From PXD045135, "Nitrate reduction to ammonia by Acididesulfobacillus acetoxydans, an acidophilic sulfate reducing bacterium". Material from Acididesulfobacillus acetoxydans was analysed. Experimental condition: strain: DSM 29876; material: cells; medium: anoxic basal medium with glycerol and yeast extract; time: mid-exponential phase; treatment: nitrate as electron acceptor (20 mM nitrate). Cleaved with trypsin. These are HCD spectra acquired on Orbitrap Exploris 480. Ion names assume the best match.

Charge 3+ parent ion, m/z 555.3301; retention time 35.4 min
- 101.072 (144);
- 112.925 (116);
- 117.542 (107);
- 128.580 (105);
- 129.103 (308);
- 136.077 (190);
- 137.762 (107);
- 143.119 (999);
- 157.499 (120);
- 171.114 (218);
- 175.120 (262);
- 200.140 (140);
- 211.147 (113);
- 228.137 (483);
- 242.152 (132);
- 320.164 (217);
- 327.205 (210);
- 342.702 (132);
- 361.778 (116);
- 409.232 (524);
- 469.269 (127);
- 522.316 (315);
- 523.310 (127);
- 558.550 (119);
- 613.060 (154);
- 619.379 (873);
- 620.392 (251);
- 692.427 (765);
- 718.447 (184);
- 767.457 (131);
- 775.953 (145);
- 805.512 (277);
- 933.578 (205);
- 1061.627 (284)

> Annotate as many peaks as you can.
101.07 imm Q; 136.08 imm Y; 143.12 a(2)+; 171.11 b(2)+; 175.12 y(1)+; 200.14 a(3)+; 211.15 internal LP; 228.14 b(3)+; 242.15 internal IQ; 320.16 internal GYV; 409.23 y(3)+; 522.32 y(4)+; 692.43 y(6)+; 805.51 y(7)+; 933.58 y(8)+; 1061.63 y(9)+

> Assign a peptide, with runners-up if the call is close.
GIGYVIQQIGLLPHR [98%]

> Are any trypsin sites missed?
Missed sites: 0.

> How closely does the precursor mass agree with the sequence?
The m/z should be 555.3263 in theory, so the error is +6.9 ppm.